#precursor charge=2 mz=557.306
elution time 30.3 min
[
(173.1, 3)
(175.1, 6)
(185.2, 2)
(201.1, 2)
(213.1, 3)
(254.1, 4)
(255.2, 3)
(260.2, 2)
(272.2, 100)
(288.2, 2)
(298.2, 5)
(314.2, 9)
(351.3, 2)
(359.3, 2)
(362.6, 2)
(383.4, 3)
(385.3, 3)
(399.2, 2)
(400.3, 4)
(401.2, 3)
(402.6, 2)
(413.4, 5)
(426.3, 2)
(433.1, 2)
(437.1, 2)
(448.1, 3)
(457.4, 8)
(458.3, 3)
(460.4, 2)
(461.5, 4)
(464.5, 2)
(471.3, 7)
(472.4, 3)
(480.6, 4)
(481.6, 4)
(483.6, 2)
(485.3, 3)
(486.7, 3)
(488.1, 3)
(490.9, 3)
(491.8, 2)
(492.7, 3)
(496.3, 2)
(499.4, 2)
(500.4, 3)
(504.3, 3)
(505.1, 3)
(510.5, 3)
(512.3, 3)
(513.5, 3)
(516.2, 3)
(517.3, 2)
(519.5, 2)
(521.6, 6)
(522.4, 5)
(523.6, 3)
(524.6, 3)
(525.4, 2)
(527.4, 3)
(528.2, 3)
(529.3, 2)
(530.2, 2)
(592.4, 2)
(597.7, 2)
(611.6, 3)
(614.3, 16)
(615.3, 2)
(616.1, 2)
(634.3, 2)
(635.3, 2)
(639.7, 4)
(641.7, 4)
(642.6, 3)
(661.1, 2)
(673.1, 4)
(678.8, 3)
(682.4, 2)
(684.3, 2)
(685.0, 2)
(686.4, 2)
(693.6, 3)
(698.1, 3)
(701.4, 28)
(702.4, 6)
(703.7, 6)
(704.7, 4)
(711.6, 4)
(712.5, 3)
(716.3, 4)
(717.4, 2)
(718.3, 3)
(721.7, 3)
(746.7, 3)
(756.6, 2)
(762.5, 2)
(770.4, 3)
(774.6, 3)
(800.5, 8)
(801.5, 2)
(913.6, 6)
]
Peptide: GTLKAGEGAGPR, weak
Precursor neutral mass: 1112.597 Da
Ion assignments: 175.1 y1, 272.2 y2 or b3, 457.4 y5, 458.3 y5 iso1, 471.3 b5, 472.4 b5 iso1

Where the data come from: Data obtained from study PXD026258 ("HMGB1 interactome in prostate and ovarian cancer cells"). Sample: Homo sapiens. Conditions of this sample: material: cancer cells. The peptides come from proteins digested with trypsin. Measured on LTQ Orbitrap Velos (CID). Fragments were measured at unit resolution, so match them within 0.5 m/z.